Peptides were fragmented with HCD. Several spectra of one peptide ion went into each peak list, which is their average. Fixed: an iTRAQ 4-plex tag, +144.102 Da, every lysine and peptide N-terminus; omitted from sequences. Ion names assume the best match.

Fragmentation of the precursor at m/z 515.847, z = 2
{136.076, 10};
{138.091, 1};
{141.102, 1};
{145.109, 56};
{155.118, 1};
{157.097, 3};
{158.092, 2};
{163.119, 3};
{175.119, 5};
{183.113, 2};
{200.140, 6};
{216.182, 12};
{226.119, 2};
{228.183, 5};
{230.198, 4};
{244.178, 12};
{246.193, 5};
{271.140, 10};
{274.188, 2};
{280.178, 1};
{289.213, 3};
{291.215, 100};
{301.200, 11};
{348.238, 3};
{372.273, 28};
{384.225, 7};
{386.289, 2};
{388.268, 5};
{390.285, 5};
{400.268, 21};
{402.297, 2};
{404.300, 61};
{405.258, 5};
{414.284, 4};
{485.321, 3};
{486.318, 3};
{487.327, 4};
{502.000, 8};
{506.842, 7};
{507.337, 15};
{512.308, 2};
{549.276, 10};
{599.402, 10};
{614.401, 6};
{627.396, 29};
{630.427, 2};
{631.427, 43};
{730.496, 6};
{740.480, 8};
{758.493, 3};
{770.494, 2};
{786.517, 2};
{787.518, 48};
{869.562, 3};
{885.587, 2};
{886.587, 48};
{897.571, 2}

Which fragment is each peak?
y_1 291.215
y_2 404.300
intact tag 145.109
y_6 787.518
y_4 631.427
b_5 627.396
a_3 372.273
b_3 400.268
precursor-NH3 2+ 507.337
b_1 244.178
a_1 216.182
b_2 301.200
internal GVN 271.140
a_5 599.402
b_6 740.480
precursor-H2O 2+ 506.842
internal GVNI 384.225
y_5 730.496
y_4-NH3 614.401
internal GV 157.097
y_6-NH3 770.494
y_1-NH3 274.188
y_2-H2O 386.289

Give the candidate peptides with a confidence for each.
VGVNIIK
Estimated confidence: 0.98
Alternative assignments: n/a